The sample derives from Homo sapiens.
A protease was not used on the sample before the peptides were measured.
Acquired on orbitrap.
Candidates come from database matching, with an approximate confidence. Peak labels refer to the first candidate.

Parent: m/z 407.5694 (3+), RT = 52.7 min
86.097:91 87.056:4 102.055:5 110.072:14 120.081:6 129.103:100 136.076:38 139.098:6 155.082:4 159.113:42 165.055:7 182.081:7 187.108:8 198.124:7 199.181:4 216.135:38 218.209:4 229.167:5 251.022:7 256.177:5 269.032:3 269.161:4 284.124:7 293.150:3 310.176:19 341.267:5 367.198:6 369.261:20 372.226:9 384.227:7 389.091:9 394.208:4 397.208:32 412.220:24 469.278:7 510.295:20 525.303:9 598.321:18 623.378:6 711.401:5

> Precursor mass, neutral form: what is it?
1219.686 Da [(m/z − 1.00728) × 3].

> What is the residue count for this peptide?
Peptide length = 11 residues.

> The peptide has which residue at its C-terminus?
Y = tyrosine.

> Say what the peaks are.
| m/z | ion |
|---|---|
| 182.081 | y1 +Y |
| 310.176 | y2 +K |
| 397.208 | y3 +S |
| 510.295 | y4 +L |
| 623.378 | y5 +L |
| 187.108 | b2 +SV |
| 372.226 | b4 +KG |
| 469.278 | b5 +P |
| 598.321 | b6 +E |
| 711.401 | b7 +L |
| 293.150 | y2-17 |
| 159.113 | a2 |
| 155.082 | GP internal |
| 198.124 | SK-18 internal |
| 216.135 | SK internal |
| 284.124 | GPE internal |
| 412.220 | KGPE internal |
| 86.097 | immonium L/I |
| 102.055 | immonium E |
| 136.076 | immonium Y |

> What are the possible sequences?
SVKGPELLSKY [0.99]

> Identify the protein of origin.
Peroxisomal ATPase PEX1 (PEX1, O43933), residues 904 to 914.